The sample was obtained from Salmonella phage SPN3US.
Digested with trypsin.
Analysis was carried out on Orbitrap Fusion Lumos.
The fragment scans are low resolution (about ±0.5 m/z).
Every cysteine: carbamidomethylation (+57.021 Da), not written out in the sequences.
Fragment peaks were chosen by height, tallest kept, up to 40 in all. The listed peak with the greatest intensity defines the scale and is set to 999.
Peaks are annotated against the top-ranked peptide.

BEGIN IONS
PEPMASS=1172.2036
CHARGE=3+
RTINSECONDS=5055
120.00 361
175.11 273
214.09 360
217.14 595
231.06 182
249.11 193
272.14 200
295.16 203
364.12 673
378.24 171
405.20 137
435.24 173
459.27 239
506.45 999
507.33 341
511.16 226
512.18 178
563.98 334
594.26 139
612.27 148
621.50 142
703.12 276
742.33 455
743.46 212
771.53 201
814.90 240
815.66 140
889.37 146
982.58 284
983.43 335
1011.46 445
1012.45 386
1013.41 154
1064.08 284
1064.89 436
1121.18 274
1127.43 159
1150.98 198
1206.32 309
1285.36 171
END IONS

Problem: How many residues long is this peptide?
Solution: The peptide has 31 residues.

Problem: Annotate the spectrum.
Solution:
ion	m/z
y9²⁺	506.45
b3	364.12
b2	217.14
y7	742.33
y9	1011.46
immonium F	120.00
y10²⁺	563.98
y18²⁺	1064.08
y17²⁺	982.58
y12²⁺	703.12
y1	175.11
y14²⁺	814.90
y4	459.27
b4	511.16
y7 isotope	743.46
y13²⁺	771.53
b5	612.27
y11²⁺	621.50
b5-H2O	594.26

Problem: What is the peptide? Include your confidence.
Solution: SEFM(+15.99)TM(+15.99)TSGTGLLYSTFSHYDDIRPGEVGQR (almost certain)

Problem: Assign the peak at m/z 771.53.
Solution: m/z 771.53 is identified as y13²⁺, representing the last 13 residues (HYDDIRPGEVGQR), charge 2+.

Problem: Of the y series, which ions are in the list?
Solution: y1, y4, y7, y9, y10, y11, y12, y13, y14, y17 and y18.